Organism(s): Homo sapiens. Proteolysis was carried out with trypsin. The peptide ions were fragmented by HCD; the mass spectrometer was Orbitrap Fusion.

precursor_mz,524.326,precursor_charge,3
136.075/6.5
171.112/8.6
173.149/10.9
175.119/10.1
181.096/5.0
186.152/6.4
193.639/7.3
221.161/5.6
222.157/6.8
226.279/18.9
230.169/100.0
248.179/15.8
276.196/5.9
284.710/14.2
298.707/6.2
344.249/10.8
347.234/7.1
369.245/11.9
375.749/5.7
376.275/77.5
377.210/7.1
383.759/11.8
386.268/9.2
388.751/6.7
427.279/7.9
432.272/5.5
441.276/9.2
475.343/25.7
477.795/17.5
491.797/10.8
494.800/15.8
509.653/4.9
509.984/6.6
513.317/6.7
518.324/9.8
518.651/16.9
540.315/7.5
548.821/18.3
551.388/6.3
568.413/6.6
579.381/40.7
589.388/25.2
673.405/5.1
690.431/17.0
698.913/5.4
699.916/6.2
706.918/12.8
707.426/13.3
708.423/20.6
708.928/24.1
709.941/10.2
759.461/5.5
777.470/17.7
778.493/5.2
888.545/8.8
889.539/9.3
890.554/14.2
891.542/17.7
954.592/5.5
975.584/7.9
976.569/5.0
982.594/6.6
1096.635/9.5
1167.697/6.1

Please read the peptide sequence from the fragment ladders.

With m/z 524.326 and charge 3+, the precursor has a neutral mass of 1569.956 Da.

y series | from C-terminus | start H2O + H+ (19.018):
y1 376.275: +357.257 = K(+229.16)
y2 475.343: +99.068 = V
y3 589.388: +114.045 = N
y4 690.431: +101.043 = T
y5 777.470: +87.039 = S
y7 975.584: +198.114 = a gap (could be P + T, in either order)
End of the y ladder to MH+: 595.38 = a gap of unknown composition

b-ion ladder, read starting at the N-terminus, from a single proton (1.007):
b1 386.268: +385.261 = R with the terminal +229.16
b? 982.594: +596.326 = a gap of unknown composition
b? 1096.635: +114.041 = N
Interval from the last b ion to the full peptide (MH+ less H2O): 456.32 = a gap (could be K(+229.16) + V, in either order)

The complement of y 975.584 lies 210.12 from b 386.268: a gap (could be L/I + P, in either order)

Sequence with mass gaps: [+229.1629]-R[210.12 Da][198.114 Da]STNVK[+229.1629].

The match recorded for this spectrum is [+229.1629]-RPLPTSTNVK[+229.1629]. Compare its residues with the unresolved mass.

Gap 210.12 -> PL (210.137)
Gap 198.114 -> PT (198.100)
Whole peptide: calculated 1569.961 Da, measured 1569.956.

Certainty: firm, 99%
Fragment ions:
- y(1), 376.275
- y(2), 475.343
- y(3), 589.388
- y(4), 690.431
- y(5), 777.470
- y(7), 975.584
- b(1), 386.268
- b(1) 2+, 193.639
- b(3) 2+, 298.707
- b(4) 2+, 347.234
- b(6) 2+, 441.276
- b(7), 982.594
- b(7) 2+, 491.797
- b(8), 1096.635
- b(8) 2+, 548.821
- y(4)-NH3, 673.405
- y(5)-H2O, 759.461
- y(9)-H2O, 1167.697
- b(3)-NH3, 579.381
- b(5)-H2O 2+, 388.751
- b(6)-H2O 2+, 432.272
- b(8)-NH3 2+, 540.315
- a(3), 568.413
- a(7), 954.592
- prec-H2O 3+, 518.324
- prec-NH3 3+, 518.651
- whole tag, 230.169